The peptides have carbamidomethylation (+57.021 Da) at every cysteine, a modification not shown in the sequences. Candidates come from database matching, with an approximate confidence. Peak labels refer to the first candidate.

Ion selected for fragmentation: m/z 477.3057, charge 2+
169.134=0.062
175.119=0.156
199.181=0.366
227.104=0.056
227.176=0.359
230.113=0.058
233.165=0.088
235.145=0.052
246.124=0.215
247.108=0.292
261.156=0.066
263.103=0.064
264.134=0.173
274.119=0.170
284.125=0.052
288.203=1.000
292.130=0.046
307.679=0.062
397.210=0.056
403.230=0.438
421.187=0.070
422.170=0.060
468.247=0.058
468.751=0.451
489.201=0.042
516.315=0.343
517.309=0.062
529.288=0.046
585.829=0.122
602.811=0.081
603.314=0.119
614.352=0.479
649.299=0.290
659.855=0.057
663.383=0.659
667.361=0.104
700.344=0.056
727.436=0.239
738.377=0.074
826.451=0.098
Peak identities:
175.119 y1
199.181 a2
227.176 b2
307.679 y4++
614.352 y4
727.436 y5
Likeliest peptide: LLLPWRR [0.95]
PTMs: none
Formula: C46H76N14O8
Calculated monoisotopic mass: 952.5971 Da
Intensity explained: 23%
Bond coverage: 3 of 6
Apparently also in the isolation window: QYFIDLR (2+, m/z 477.76): y2 288.203, b2 292.130, y3 403.230, y4 516.315, y5 663.383, y6 826.451

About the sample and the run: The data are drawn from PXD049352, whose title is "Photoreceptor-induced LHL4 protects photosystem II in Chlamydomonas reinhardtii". The sample analysed here came from Chlamydomonas reinhardtii. Digestion enzyme: trypsin. MS instrument: Orbitrap Exploris 480.